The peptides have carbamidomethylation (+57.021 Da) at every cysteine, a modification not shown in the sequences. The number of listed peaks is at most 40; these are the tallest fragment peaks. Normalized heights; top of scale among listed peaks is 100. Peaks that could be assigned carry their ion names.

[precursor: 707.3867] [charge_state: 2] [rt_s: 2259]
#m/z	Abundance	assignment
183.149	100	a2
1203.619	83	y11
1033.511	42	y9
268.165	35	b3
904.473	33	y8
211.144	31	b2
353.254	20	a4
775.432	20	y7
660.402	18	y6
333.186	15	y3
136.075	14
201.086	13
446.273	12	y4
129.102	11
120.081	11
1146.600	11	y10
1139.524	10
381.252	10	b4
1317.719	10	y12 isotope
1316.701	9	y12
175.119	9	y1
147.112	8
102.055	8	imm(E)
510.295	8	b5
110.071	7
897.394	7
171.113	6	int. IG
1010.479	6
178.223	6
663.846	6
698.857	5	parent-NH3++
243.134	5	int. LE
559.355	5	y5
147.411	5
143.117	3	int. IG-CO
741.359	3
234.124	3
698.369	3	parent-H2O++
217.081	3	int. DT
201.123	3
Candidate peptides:
1. PIGLEEDTIIASR [near certain, 99%]
Formula: C61H104N16O22 | Theoretical neutral mass: 1412.7511 Da | Precursor mass error: +5.5 ppm | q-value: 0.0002 | Order not shown by the fragments: A11-S12

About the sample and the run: Sample conditions: run type: standard; material: synthetic tryptic peptide pool. Instrument: Orbitrap Fusion ETD; fragmentation: HCD. Material: synthetic peptides.